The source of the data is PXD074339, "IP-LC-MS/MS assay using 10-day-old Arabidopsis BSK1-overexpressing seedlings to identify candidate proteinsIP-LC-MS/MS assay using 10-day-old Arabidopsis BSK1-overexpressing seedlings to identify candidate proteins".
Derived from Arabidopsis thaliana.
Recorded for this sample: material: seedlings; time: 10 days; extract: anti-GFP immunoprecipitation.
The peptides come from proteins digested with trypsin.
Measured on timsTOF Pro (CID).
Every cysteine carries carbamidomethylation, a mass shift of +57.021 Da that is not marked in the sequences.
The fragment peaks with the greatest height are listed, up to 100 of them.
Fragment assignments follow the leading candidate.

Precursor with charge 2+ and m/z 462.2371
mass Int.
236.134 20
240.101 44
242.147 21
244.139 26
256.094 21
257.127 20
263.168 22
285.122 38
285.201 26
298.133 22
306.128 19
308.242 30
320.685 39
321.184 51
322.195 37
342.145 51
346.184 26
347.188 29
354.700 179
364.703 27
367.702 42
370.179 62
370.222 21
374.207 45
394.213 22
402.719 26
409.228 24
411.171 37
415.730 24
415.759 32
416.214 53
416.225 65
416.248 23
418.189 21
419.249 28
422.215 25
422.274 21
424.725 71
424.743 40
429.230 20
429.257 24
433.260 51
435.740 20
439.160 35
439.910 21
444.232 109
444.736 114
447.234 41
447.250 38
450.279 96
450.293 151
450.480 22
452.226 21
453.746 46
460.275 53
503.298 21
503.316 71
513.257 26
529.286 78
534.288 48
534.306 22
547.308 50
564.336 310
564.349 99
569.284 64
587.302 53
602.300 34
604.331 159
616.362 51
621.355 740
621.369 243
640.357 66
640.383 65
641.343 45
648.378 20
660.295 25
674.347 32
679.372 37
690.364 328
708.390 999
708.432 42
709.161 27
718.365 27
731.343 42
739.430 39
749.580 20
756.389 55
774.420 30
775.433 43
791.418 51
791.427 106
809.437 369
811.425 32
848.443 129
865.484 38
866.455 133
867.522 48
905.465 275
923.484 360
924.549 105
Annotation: y2 = 322.20 | y3 = 450.28 | y4 = 564.34 | y5 = 621.36 | y6 = 708.39 | y6++ = 354.70 | y7 = 809.44 | y8 = 866.46 | b7 = 602.30 | y3-NH3 = 433.26 | y4-NH3 = 547.31 | y5-NH3 = 604.33 | y6-H2O = 690.36 | y6-NH3++ = 346.18 | y7-H2O = 791.42 | y8-H2O = 848.44 | y8-H2O++ = 424.73 | b4-H2O = 285.12 | b5-H2O = 342.15 | b8-H2O = 731.34 | precursor = 923.48
Suggested sequence: GGTSGNKFR
Reliability: firm, 99%
Modifications: none; Theoretical neutral mass: 922.4621 Da; Matched intensity: 53%; Bonds covered: 7 of 8